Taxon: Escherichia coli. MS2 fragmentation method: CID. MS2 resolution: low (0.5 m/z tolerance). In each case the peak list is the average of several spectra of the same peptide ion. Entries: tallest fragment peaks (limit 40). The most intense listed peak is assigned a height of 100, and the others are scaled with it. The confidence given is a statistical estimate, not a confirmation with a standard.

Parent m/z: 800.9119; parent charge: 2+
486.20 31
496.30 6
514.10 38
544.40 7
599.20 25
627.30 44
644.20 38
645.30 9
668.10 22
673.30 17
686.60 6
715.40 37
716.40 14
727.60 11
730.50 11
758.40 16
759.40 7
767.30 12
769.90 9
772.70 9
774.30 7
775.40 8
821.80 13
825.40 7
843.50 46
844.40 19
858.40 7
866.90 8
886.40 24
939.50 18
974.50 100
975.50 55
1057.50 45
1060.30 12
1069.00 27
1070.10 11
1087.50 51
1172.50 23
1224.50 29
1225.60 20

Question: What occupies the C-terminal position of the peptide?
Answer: Arginine, written R.

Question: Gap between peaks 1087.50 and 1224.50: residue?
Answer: With a residue mass of 137.06, histidine (H) matches the gap of 137.00.

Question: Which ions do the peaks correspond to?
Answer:
y(5)+	644.20
y(6)+	715.40
y(7)+	843.50
y(8)+	974.50
y(9)+	1087.50
y(9)++	544.40
y(10)+	1224.50
b(4)+	514.10
b(5)+	627.30
b(6)+	758.40
b(7)+	886.40
y(7)-H2O+	825.40
b(4)-H2O+	496.30
b(8)-H2O+	939.50
a(4)+	486.20
a(5)+	599.20
a(7)+	858.40
y(5)+ M+1	645.30
y(6)+ M+1	716.40
b(6)+ M+1	759.40
y(7)+ M+1	844.40
y(8)+ M+1	975.50
y(10)+ M+1	1225.60

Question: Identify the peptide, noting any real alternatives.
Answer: Q(-17.03)HQHLMQAWAIVR 0.99